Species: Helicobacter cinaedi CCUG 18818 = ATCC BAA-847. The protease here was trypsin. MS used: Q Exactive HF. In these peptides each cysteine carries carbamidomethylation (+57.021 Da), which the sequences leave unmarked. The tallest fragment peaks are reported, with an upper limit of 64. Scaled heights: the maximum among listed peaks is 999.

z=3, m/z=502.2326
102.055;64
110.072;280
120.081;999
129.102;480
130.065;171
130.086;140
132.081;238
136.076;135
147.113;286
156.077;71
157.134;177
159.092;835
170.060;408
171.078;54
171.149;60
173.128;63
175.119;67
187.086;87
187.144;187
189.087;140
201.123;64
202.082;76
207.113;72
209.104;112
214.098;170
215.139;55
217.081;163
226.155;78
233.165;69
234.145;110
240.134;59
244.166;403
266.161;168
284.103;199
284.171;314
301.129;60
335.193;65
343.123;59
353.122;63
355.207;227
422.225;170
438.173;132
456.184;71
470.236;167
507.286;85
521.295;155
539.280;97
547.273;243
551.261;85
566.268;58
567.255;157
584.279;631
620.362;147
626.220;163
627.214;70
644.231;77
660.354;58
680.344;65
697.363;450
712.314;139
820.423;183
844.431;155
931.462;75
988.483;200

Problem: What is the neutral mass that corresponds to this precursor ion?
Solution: Result 1503.676 Da; calc: (m/z − 1.00728) × 3.

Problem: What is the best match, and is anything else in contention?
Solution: {"WNSEGSFLNDAHK": "firm"}

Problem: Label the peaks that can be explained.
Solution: 102.055 is immonium E, 110.072 is immonium H, 120.081 is immonium F, 129.102 is y1-H2O, 130.086 is y1-NH3, 147.113 is y1, 159.092 is immonium W, 189.087 is internal SE-CO, 202.082 is internal NS, 209.104 is internal AH, 217.081 is internal SE, 266.161 is y2-H2O, 284.103 is b2-NH3, 284.171 is y2, 301.129 is b2, 355.207 is y3, 438.173 is internal NDAH, 470.236 is y4, 566.268 is y5-H2O, 567.255 is y5-NH3, 584.279 is y5, 644.231 is b6-NH3, 697.363 is y6, 844.431 is y7, 931.462 is y8, 988.483 is y9